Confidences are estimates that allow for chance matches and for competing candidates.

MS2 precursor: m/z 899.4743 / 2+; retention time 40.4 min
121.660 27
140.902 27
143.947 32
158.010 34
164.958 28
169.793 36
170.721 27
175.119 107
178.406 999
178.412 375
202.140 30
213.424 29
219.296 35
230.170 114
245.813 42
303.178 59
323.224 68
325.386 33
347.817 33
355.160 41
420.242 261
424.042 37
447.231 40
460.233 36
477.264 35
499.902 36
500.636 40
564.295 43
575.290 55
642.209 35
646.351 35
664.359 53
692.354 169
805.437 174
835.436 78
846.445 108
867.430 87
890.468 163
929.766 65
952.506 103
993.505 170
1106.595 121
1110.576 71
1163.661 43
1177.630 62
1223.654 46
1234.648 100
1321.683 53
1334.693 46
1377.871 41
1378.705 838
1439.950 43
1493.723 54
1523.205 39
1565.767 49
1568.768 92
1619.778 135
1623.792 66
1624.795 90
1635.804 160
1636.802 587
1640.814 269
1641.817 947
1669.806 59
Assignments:
- 175.119: y1
- 447.231: y4
- 575.290: y5
- 846.445: y8
- 993.505: y9
- 1106.595: y10
- 1177.630: y11
- 1234.648: y12
- 1321.683: y13
- 1378.705: y14
- 420.242: b1
- 477.264: b2
- 564.295: b3
- 692.354: b5
- 805.437: b6
- 952.506: b7
- 1110.576: b9
- 1223.654: b10
- 1334.693: b11-NH3
- 664.359: a5
- 890.468: p-H2O 2+
First choice: [+304.2071]-DGSGALFGTLQGNTR 99%
Modifications: a TMTpro tag on the N-terminus | Precursor mass error: -0.1 ppm | Intensity explained: 35% | Specificity: one end was not made by the enzyme | Stretches of unproven order: G8-T9, G12-T14

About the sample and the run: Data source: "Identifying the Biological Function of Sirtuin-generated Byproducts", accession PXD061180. The specimen is from Homo sapiens. Recorded for this sample: strain: HCT116; material: cell lysate; extract: soluble fraction after 48-58 °C heat gradient; multiplexed treatments: water control, O-acetyl-ADP-ribose, ADP-ribose, nicotinamide, NAD, AMP (1 mM each). The digest was prepared with trypsin. The instrument was Orbitrap Fusion Lumos, and the fragmentation method was HCD.